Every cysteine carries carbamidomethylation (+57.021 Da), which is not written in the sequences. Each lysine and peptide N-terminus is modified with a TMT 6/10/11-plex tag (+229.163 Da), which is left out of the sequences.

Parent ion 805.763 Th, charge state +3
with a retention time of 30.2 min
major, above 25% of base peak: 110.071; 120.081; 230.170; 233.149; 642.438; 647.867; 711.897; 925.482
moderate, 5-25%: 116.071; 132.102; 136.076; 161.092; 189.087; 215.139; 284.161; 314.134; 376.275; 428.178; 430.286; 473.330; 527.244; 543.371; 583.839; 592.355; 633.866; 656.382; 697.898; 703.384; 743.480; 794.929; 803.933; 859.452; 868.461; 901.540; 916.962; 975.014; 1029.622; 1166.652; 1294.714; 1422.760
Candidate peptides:
1. SLLVTASQHQQPSENVFSTL, probability 99%
Calculated mass: 2414.2644 Da | Bond coverage: 14 of 19 | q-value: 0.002 | From protein: Adenylyl cyclase-associated protein (CAP1, A0A1D5Q032) | Position in protein: 78-97 | Organism: Gallus gallus | Termini: one end was not made by the enzyme | Order not fixed by the main ion series: S1-L2, A6-Q8, P12-S13, F17-S18
Peak labels: y1 at 132.102, y2 at 233.149, b2 at 430.286, b3 at 543.371, b4 at 642.438, b5 at 743.480, b8 at 1029.622, b9++ at 583.839, b10 at 1294.714, b10++ at 647.867, b11++ at 711.897, b13++ at 803.933, b14++ at 868.461, b15++ at 925.482, b16++ at 975.014, y2-H2O at 215.139, b11-NH3++ at 703.384, b13-H2O++ at 794.929, b14-H2O++ at 859.452, b15-NH3++ at 916.962, internal ST-CO at 161.092, internal ST at 189.087, internal PSE at 314.134, internal PSEN at 428.178, internal PSENV at 527.244, immonium H at 110.071, immonium F at 120.081, tag ion at 230.170

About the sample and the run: Origin (species): Gallus gallus. Conditions of this sample: strain: specific-pathogen-free chicken; material: bursa of Fabricius; fraction: 5. Cleaved with trypsin. Fragment spectra were generated by HCD and measured on Q Exactive Plus.